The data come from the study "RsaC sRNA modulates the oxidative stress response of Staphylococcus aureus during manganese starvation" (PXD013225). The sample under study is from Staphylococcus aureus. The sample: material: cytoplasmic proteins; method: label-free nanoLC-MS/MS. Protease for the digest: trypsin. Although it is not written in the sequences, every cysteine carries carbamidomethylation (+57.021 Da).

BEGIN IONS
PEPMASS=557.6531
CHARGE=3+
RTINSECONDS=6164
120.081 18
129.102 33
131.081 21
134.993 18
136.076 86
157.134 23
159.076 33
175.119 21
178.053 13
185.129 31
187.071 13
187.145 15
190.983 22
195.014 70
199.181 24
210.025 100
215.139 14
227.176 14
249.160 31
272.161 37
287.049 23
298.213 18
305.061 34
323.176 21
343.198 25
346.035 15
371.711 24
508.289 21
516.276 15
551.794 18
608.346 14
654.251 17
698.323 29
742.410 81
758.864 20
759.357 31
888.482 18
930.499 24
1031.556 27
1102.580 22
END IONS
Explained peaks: 131.081 [a(2)], 159.076 [b(2)], 175.119 [y(1)], 272.161 [b(3)], 298.213 [int LAI], 343.198 [b(4)], 371.711 [y(6)²⁺], 516.276 [y(9)²⁺], 551.794 [y(10)²⁺], 608.346 [y(11)²⁺], 742.410 [y(6)], 930.499 [y(8)], 1031.556 [y(9)], 1102.580 [y(10)]
Rank 1: SALAILATSTPNEVKR (99%)
Modifications: none
Elemental formula: C72H127N21O24
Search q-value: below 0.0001